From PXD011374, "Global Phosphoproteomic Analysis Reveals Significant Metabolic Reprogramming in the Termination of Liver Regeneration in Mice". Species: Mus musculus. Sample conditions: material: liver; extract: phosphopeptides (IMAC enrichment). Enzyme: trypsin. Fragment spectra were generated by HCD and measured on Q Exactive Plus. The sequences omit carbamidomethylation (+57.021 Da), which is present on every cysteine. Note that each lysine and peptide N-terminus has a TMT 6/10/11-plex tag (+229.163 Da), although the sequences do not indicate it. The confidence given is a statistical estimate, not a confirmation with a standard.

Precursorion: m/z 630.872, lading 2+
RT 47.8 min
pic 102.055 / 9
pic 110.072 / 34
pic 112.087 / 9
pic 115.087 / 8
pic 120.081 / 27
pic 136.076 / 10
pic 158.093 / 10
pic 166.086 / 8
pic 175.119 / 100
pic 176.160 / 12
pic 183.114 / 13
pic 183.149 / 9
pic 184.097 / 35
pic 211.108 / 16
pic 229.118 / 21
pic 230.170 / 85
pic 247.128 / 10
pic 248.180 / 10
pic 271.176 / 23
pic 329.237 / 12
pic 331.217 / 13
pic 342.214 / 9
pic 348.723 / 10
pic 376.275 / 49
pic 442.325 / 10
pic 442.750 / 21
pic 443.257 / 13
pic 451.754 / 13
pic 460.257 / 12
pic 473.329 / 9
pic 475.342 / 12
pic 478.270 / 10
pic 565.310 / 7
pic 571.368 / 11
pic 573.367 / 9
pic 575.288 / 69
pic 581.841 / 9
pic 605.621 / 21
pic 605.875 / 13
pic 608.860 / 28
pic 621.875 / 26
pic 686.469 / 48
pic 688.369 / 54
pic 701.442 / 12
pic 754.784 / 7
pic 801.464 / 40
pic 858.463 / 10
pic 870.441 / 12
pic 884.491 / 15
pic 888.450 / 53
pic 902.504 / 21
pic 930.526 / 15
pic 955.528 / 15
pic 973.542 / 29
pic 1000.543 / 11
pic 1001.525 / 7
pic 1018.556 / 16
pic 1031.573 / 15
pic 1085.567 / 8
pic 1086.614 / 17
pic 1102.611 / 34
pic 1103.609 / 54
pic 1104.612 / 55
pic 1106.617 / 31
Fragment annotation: 175.119 -> y1 | 573.367 -> y5 | 930.526 -> y8 | 331.217 -> b1 | 460.257 -> b2 | 575.288 -> b3 | 688.369 -> b4 | 801.464 -> b5 | 902.504 -> b6 | 973.542 -> b7 | 1086.614 -> b8 | 158.093 -> y1-NH3 | 271.176 -> y2-NH3 | 342.214 -> y3-NH3 | 443.257 -> y4-NH3 | 884.491 -> b6-H2O | 955.528 -> b7-H2O | 621.875 -> precursor-H2O++ | 102.055 -> imm. E | 112.087 -> imm. R-NH3 | 230.170 -> cleaved tag
Shortlist:
  TEDIITAIR - 99%
Mods: only the fixed ones
Elemental formula: C52[13C]4H98N13[15N]O18
Theoretical neutral mass: 1259.7288 Da
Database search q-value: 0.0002
Protein: 4-hydroxyphenylpyruvate dioxygenase (Hpd, P49429)
Protein positions: 271-279
Taxon: Mus musculus
Residues whose order the peaks leave open: none